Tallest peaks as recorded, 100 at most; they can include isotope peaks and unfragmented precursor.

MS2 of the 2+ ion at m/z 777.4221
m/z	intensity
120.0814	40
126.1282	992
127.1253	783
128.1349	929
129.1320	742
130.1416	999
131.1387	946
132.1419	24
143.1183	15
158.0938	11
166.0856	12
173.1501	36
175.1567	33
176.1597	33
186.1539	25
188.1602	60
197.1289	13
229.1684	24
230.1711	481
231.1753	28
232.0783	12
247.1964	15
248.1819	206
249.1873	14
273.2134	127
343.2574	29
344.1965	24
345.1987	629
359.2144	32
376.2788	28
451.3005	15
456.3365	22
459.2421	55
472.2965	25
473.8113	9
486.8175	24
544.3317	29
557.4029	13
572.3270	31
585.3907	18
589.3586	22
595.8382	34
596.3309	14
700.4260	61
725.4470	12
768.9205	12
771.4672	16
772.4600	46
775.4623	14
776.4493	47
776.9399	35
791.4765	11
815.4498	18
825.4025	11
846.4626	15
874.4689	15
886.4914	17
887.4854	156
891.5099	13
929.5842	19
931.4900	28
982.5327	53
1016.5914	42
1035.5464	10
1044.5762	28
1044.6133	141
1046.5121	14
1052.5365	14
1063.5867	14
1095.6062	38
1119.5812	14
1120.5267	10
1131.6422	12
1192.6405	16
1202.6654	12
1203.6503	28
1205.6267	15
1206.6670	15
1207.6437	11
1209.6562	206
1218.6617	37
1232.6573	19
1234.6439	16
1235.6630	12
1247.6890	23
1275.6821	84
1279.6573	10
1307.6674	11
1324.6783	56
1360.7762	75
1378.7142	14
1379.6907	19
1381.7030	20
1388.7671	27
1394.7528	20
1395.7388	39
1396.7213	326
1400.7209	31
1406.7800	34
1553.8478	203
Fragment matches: y1 (166.09), y6 (982.53), y7 (1095.61), y8 (1209.66), b1 (345.20), b2 (459.24), b3 (572.33), b4 (929.58), b5 (1044.61), b6 (1218.66), b7 (1275.68), b8 (1388.77), y8-18(2+) (596.33), a3 (544.33), a7 (1247.69), a8 (1360.78), precursor-17(2+) (768.92), precursor (1553.85), internal NLK(+229.16) (585.39), internal NLK(+229.16)D (700.43), immonium F (120.08), whole tag (230.17), tag reporter (126.13), tag reporter (127.13), tag reporter (128.13), tag reporter (129.13), tag reporter (130.14), tag reporter (131.14), tag reporter iso1 (132.14), whole tag iso1 (231.18)
Match: (+229.16)-N(+0.98)NLK(+229.16)DC(+71.04)GLF [very strong, 99%]
Modified residues: a TMT 6/10/11-plex tag on the N-terminus, deamidation on N1, a TMT 6/10/11-plex tag on K4 and propionamide on C6; Elemental formula: C63[13C]8H114N14[15N]2O20S; Intensity explained: 78%; Bond coverage: 8 of 8; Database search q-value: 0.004

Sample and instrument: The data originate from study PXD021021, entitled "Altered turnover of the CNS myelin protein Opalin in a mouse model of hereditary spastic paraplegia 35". In terms of species, the sample is from Mus musculus. Myelin purified from brain by sucrose gradient; acetone precipitation, DTT reduction, acrylamide alkylation, trypsin digestion, TMTsixplex labelling, OFFGEL fractionation (12 fractions), StageTip desalting; Easy-nLC C18 60 min gradient, Orbitrap Velos HCD top10. Recorded for this sample: material: brain myelin; mixed conditions: wild type and FA2H knockout at 6, 13 and 17 months. Digested with trypsin. The experiment used LTQ Orbitrap Velos as its mass spectrometer. Multiply charged fragments may be listed at their singly charged m/z, since the data were charge-deconvoluted.